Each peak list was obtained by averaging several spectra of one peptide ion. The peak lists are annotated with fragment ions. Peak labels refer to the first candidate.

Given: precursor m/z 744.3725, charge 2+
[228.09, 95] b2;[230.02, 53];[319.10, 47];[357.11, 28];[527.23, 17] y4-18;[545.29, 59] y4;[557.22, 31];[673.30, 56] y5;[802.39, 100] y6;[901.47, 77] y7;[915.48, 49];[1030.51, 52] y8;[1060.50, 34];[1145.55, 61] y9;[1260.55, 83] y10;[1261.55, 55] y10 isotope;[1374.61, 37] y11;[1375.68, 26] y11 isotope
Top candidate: INDDEVEQWIVK
Posterior probability: 99%
PTMs: none
Calculated mass: 1486.7304 Da
Backbone bonds with an ion: 8 of 11
Residues whose order the peaks leave open: W9-K12

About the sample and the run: Taxonomy: Zea mays. Note that fragmentation was by HCD. Fragment masses are of low resolution, good to about 0.5 m/z.